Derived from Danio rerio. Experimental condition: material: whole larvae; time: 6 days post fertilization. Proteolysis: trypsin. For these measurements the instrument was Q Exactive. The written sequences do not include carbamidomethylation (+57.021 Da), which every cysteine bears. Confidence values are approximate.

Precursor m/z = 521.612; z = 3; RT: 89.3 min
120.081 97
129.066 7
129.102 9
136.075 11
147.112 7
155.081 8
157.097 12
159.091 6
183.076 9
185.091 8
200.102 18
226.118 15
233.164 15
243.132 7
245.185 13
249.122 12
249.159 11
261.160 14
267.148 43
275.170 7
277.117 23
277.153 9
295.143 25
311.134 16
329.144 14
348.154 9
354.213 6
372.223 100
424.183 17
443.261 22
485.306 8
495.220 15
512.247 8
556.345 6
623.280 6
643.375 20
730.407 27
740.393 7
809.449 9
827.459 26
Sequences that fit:
  FFEAQLPSSLAPGAK (prob. 99%)
Elemental formula: C73H111N17O21
Matched intensity: 83%
Organism: Danio rerio
Peak labels:
120.081 97 immonium F
129.066 7 internal-GA
129.102 9 y1-H2O
136.075 11 none
147.112 7 y1
155.081 8 internal-PG
157.097 12 internal-PS-CO
159.091 6 none
183.076 9 none
185.091 8 internal-PS
200.102 18 internal-AQ
226.118 15 internal-APG
233.164 15 none
243.132 7 none
245.185 13 none
249.122 12 internal-FE-CO
249.159 11 none
261.160 14 none
267.148 43 a2
275.170 7 y3
277.117 23 internal-FE
277.153 9 none
295.143 25 b2
311.134 16 internal-EAQ-H2O
329.144 14 internal-EAQ
348.154 9 internal-FEA
354.213 6 y4-H2O
372.223 100 y4
424.183 17 b3
443.261 22 y5
485.306 8 none
495.220 15 b4
512.247 8 none
556.345 6 y6
623.280 6 b5
643.375 20 y7
730.407 27 y8
740.393 7 none
809.449 9 y9-H2O
827.459 26 y9